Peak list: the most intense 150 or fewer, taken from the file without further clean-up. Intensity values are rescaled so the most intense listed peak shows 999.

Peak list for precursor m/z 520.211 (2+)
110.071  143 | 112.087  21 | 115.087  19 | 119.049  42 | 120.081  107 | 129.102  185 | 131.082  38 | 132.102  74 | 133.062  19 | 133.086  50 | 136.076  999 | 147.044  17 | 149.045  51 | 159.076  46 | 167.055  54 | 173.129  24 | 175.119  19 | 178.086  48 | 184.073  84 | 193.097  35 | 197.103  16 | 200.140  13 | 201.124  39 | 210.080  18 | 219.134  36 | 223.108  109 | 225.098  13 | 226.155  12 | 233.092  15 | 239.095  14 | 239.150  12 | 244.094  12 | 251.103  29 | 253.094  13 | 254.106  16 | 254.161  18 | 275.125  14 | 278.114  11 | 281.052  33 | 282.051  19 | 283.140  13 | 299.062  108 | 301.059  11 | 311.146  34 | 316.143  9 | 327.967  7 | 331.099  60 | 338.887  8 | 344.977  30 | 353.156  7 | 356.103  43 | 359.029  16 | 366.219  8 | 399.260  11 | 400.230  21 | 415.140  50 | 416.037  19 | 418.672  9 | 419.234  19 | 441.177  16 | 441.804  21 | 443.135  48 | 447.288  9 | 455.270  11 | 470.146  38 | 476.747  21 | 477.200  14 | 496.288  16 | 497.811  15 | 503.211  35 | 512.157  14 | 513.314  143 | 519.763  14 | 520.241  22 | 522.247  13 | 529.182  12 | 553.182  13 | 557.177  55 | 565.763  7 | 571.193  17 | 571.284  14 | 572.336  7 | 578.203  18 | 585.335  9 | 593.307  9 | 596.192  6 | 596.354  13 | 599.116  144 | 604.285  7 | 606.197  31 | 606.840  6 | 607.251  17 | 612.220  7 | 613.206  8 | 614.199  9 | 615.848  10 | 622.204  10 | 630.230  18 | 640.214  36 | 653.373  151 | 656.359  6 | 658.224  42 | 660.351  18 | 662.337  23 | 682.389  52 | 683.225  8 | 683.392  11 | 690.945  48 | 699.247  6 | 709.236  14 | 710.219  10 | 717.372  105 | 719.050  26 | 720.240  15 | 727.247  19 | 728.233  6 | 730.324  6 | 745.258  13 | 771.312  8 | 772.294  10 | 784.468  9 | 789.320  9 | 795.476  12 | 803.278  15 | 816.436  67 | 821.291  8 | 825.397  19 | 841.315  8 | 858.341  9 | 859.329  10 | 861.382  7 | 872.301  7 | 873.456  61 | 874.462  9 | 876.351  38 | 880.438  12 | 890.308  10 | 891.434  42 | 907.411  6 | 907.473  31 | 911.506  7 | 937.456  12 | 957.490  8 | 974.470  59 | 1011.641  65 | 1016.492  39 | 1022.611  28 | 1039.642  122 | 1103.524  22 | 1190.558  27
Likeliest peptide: YSCDHNTSL
Estimated confidence: almost certain
Modified residues: none
Chemical formula: C42H62N12O17S
Explained intensity: 33%
From protein: Microtubule-actin cross-linking factor 1, isoforms 1/2/3/4/5 (MACF1, Q9UPN3)
Position in protein: 813-821
Protein's organism: Homo sapiens
Observed mass: 1038.407 Da
Order not shown by the fragments: C3-D4
Fragment assignments: 136.076 = imm Y, 110.071 = imm H, 223.108 = a2, 132.102 = y1, 443.135 = internal SCDH, 356.103 = internal CDH, 201.124 = y2-H2O, 470.146 = internal CDHN, 876.351 = y8, 219.134 = y2, 606.197 = b5, 251.103 = b2, 578.203 = a5, 720.240 = b6, 803.278 = b7-H2O, 233.092 = b2-H2O, 571.284 = y5, 772.294 = y7-NH3, 859.329 = y8-NH3, 890.308 = b8-H2O, 858.341 = y8-H2O, 789.320 = y7, 821.291 = b7, 771.312 = y7-H2O, 353.156 = internal HNT

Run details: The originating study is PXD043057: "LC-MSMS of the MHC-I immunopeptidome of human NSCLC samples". The sample derives from Homo sapiens. Recorded for this sample: material: lung tumor tissue; clinical group: non-small cell lung carcinoma; extract: MHC class I immunoprecipitation (W6/32), eluted peptides. The peptides went into the measurement without being digested by a protease. The peptides were measured on orbitrap.